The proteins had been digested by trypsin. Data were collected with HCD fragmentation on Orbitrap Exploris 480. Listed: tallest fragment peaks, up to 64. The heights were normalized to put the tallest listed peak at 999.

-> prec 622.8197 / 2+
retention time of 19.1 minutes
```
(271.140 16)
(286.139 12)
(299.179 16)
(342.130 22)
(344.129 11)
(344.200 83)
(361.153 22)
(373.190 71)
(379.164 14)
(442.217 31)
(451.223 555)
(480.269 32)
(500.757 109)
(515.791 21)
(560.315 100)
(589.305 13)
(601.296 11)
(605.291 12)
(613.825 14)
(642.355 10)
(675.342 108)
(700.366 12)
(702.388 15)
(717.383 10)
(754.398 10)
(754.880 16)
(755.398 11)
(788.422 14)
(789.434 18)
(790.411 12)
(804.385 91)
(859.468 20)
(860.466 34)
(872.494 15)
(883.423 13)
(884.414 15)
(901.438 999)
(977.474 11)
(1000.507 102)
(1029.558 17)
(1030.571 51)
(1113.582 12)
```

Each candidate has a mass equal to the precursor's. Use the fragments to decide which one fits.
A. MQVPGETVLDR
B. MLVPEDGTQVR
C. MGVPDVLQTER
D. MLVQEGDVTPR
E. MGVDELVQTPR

MLVPEDGTQVR, candidate B. Matched b and y fragment ions: 1 for A, 9 for B, 1 for C, 7 for D and 1 for E.

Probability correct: 99%
Fragment ions:
901.438 y(8)
451.223 y(8)^2+
500.757 y(9)^2+
675.342 y(6)
1000.507 y(9)
560.315 y(5)
804.385 y(7)
344.200 b(3)
442.217 y(8)-18^2+
342.130 internal PED
884.414 y(8)-17
883.423 y(8)-18
1113.582 y(10)